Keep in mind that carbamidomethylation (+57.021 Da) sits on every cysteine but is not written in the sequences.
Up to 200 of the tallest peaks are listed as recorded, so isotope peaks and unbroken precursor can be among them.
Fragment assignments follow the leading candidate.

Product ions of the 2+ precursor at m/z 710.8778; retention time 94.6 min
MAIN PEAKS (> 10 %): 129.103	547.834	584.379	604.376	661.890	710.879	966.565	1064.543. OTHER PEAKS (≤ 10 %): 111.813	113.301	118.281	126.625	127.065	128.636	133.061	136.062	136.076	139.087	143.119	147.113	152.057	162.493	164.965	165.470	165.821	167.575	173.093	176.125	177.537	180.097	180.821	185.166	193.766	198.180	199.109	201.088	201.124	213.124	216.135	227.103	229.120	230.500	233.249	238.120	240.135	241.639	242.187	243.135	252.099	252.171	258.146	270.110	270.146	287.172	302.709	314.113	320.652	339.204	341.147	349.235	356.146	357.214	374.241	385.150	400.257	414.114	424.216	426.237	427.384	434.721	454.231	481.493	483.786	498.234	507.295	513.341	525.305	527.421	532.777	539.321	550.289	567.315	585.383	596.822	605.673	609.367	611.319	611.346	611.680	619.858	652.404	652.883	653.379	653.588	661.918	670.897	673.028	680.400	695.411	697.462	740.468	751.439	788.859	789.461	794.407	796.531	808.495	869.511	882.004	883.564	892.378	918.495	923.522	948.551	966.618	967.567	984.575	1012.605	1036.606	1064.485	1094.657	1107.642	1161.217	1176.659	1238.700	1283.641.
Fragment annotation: y1 +K at 147.113; y2 +S[+79.9663] at 314.113; y3 +A at 385.150; y4 +L at 498.234; y5 +L at 611.319; y9 at 1064.543; y9²⁺ at 532.777; y10²⁺ +K at 596.822; b2 +DL at 229.120; b3 +K at 357.214; b8 at 923.522; b9 +L at 1036.606; b10 +A at 1107.642; y1-H2O at 129.103; y2-H3PO4 at 216.135; y3-H3PO4 at 287.172; y4-H3PO4 at 400.257; y5-H3PO4 at 513.341; y7-H3PO4 at 740.468; y8-H3PO4 at 869.511; y9-H3PO4 at 966.565; y9-H3PO4²⁺ at 483.786; y10-H3PO4 at 1094.657; y10-H3PO4²⁺ at 547.834; y11-H3PO4²⁺ at 604.376; b3-H2O at 339.204; b11-H3PO4 at 1176.659; a2 at 201.124; precursor-H3PO4²⁺ at 661.890; precursor²⁺ at 710.879; int PE-CO at 199.109; int PE at 227.103; int LK at 242.187; int PEN at 341.147; int PENL at 454.231; int PENLL at 567.315; int PENLLL at 680.400; y9-H3PO4 M+1 at 967.567
Interpretation: DLKPENLLLAS[+79.9663]K
Reliability: high
Molecular formula: C60H106N15O22P; Precursor mass error: +2.5 ppm; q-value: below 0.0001; Precursor neutral mass: 1419.741 Da

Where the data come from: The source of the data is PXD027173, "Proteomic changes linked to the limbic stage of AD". The sample originates from Homo sapiens. Experimental condition: material: brain tissue, perirhinal cortex; clinical group: Alzheimer's disease (Braak stage III-IV); extract: Fe(III)-IMAC phosphopeptide enrichment. Digest: trypsin. Note that the data were acquired on Q Exactive HF with HCD fragmentation.